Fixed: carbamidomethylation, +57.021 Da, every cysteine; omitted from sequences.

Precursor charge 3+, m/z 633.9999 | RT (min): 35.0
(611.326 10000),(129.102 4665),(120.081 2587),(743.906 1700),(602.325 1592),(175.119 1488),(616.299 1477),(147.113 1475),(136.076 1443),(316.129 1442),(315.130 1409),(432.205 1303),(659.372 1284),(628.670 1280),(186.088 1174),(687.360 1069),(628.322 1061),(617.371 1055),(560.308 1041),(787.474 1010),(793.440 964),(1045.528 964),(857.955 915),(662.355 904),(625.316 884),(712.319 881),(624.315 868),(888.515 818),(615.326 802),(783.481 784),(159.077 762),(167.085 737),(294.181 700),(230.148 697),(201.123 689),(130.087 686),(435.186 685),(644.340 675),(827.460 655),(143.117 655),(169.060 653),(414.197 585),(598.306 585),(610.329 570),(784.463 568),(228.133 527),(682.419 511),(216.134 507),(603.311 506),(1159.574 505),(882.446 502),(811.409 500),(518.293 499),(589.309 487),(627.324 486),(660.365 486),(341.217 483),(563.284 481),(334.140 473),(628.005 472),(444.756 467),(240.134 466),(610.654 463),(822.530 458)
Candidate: ANEVISKLYAVHQEGNK (high, 90%)
Mods: none
Chemical formula: C83H134N24O27
Precursor error: -3.8 ppm
Matched intensity: 29%
Backbone bonds with an ion: 7 of 16
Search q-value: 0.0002
Protein: T-complex protein 1 subunit theta (CCT8, P50990)
Protein positions: 460-476
Species: Homo sapiens
Stretches of unproven order: A1-N2, S6-Y9, V11-N16
Assignments: 129.102 y1-H2O, 130.087 y1-NH3, 136.076 imm(Y), 147.113 y1, 169.060 b2-NH3, 186.088 b2, 315.130 b3, 414.197 b4, 628.005 p-H2O+++, 628.322 p-NH3+++, 687.360 y12++, 743.906 y13++, 793.440 y14++, 811.409 y7, 857.955 y15++, 882.446 y8

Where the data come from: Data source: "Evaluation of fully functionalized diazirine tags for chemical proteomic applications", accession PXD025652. Taxonomy: Homo sapiens. The protease used was trypsin. Instrument = Orbitrap Fusion Lumos; fragmentation = HCD.